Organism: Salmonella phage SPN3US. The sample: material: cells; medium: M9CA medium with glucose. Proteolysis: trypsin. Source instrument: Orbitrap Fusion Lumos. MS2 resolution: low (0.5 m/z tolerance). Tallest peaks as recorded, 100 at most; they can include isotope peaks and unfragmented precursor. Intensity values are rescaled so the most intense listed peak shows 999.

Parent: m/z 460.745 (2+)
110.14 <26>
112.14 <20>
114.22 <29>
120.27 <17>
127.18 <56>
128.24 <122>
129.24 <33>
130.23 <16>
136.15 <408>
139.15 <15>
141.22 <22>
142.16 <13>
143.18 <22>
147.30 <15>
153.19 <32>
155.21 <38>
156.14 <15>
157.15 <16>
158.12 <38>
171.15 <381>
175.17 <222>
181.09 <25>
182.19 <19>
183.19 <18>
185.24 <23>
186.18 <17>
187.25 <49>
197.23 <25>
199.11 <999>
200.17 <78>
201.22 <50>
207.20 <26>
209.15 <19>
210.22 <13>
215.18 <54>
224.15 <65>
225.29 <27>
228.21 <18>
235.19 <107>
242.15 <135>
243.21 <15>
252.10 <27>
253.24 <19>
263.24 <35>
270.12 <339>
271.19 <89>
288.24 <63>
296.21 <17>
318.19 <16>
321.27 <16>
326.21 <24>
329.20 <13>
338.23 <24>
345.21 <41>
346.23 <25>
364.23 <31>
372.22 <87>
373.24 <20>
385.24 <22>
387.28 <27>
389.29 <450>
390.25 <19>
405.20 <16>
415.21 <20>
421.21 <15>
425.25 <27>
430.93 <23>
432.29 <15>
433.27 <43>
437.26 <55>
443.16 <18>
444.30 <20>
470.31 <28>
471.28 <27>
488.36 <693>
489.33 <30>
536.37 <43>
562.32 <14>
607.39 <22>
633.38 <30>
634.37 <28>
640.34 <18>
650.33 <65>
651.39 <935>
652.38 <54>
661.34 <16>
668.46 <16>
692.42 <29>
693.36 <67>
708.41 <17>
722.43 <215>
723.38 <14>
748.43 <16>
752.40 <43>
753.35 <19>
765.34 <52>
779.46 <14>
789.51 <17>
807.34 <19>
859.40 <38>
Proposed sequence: APTDFTIR
Confidence: 99%
Molecular formula: C41H65N11O13; Matched intensity: 34%
Assigned peaks: 141.22 = a2 | 158.12 = y1-17 | 175.17 = y1 | 242.15 = a3 | 252.10 = b3-18 | 270.12 = b3 | 288.24 = y2 | 326.21 = y5^2 | 372.22 = y3-17 | 373.24 = y3-17+i | 385.24 = b4 | 389.29 = y3 | 390.25 = y3+i | 536.37 = y4 | 651.39 = y5 | 652.38 = y5+i | 752.40 = y6 | 753.35 = y6+i